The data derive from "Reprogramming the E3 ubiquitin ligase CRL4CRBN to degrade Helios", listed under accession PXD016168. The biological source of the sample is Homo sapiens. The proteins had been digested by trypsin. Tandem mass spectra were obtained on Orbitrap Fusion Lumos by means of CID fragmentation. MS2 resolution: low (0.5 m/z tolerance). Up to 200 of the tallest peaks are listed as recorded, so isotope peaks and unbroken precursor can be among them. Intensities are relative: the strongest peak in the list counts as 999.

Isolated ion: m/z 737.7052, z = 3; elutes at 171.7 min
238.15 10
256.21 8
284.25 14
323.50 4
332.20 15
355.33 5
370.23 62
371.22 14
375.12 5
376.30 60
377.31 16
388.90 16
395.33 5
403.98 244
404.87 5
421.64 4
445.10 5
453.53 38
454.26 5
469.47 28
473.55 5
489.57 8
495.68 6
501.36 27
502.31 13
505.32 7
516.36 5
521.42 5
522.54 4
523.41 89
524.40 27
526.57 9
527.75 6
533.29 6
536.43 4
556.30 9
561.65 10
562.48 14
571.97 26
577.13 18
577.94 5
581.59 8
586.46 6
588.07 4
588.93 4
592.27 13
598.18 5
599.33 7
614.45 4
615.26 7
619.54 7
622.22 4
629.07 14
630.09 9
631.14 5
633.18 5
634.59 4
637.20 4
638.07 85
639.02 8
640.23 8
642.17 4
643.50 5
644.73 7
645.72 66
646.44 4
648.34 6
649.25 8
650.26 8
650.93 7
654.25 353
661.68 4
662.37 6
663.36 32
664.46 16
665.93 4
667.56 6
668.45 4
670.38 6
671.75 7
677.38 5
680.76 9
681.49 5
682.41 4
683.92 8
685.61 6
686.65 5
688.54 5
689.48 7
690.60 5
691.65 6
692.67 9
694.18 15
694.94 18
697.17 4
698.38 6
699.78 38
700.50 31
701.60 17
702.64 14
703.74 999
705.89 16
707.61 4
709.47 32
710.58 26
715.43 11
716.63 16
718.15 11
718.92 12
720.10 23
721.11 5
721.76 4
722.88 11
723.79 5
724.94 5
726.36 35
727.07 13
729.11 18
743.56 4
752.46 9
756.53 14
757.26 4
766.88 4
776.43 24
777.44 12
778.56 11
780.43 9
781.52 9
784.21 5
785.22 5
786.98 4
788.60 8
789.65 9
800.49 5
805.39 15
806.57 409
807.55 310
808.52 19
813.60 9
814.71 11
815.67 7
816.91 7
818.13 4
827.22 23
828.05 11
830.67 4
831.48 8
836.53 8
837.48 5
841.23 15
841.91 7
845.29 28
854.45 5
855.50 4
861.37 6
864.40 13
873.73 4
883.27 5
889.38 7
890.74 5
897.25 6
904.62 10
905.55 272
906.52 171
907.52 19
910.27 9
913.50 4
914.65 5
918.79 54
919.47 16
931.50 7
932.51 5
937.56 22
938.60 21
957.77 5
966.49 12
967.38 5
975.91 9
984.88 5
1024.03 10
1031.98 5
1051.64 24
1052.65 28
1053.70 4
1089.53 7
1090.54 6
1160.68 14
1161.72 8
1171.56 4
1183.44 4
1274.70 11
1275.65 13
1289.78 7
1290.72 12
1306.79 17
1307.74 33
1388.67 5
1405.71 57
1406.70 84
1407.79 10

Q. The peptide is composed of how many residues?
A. The peptide has 15 residues.

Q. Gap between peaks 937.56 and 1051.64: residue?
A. The spacing of 114.08 matches asparagine (N), whose residue mass is 114.04.

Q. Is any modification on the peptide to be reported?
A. Yes, modified as follows: a TMT 6/10/11-plex tag on the N-terminus, oxidation on M4 and a TMT 6/10/11-plex tag on K15.

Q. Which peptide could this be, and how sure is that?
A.
1) (tmt)-GDNM(ox)LEPSANMPWFK(tmt), very strong

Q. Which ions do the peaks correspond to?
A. y1 376.30; y1+i 377.31; y4(2+) 403.98; y5(2+) 469.47; y2 523.41; y2+i 524.40; b9-18(2+) 571.97; b10(2+) 638.07; y9(2+) 654.25; b4 663.36; b4+i 664.46; b11(2+) 703.74; y3 709.47; b5 776.43; b5+i 777.44; y4 806.57; b6 or y13(2+) 905.55; y5 937.56; y6 1051.64; b11 1405.71